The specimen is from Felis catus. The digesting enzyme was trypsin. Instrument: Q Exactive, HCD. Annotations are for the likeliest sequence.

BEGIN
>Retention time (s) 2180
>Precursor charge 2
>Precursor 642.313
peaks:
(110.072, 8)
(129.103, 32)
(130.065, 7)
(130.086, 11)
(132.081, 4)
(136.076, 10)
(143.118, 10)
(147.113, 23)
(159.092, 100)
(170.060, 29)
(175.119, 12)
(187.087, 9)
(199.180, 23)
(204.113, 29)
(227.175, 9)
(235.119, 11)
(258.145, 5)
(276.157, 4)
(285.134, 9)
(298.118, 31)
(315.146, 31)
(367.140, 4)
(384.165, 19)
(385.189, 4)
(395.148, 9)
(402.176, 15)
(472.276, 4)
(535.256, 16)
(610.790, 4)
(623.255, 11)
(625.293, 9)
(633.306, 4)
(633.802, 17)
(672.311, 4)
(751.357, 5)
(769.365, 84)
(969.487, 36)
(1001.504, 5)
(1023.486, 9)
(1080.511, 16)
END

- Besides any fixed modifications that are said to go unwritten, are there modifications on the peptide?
  Yes, specifically carbamidomethylation on C7.

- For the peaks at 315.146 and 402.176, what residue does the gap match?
  Between the peaks lies a gap of 87.030, matching serine (S), for which the residue mass is 87.032.

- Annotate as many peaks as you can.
  y1+ 147.113, y2+ 276.157, y4+ 535.256, y5+ 672.311, y6+ 769.365, y6++ 385.189, y8+ 969.487, b2+ 315.146, b3+ 402.176, y1-H2O+ 129.103, y1-NH3+ 130.086, y2-H2O+ 258.145, y6-H2O+ 751.357, y9-NH3+ 1080.511, b2-NH3+ 298.118, b3-H2O+ 384.165, precursor-H2O++ 633.306, precursor-NH3++ 633.802, internal PH 235.119, internal PHC[Carbamidomethyl] 395.148, H immonium 110.072, W immonium 159.092

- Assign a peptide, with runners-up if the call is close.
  {"WQSIPHC[Carbamidomethyl]VEK": 0.99}

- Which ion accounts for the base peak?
  The ion observed at m/z 159.092 is W immonium. It represents the immonium ion of tryptophan.

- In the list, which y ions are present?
  y1, y2, y4, y5, y6 and y8.